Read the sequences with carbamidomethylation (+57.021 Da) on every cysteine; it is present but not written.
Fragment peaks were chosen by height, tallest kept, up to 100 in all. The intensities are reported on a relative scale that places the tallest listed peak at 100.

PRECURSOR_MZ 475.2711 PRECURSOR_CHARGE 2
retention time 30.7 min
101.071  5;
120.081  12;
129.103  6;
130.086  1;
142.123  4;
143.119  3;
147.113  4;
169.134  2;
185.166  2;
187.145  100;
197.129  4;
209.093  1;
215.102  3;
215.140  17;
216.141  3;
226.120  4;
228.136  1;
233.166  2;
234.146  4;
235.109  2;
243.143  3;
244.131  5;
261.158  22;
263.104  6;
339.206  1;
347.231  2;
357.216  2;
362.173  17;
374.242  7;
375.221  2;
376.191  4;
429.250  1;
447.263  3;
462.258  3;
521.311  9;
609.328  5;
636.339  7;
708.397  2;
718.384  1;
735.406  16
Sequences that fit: {"TIVDFLNK": "99%"}
Mods: none; Monoisotopic mass: 948.5280 Da; Bonds covered: 6 of 7; Order not fixed by the main ion series: T1-I2
Interpreted peaks:
147.113,y1
261.158,y2
374.242,y3
521.311,y4
636.339,y5
735.406,y6
215.140,b2
129.103,y1-H2O
130.086,y1-NH3
244.131,y2-NH3
357.216,y3-NH3
718.384,y6-NH3
197.129,b2-H2O
187.145,a2
215.102,int. VD
228.136,int. LN
235.109,int. DF-CO
263.104,int. DF
362.173,int. VDF
376.191,int. DFL
120.081,Imm-F
216.141,b2 isotope

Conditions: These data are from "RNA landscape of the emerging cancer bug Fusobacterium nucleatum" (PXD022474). Sample: Fusobacterium nucleatum subsp. nucleatum ATCC 23726. Conditions of this sample: strain: ATCC 23726. Protease used: trypsin. Measured on Orbitrap Fusion (HCD).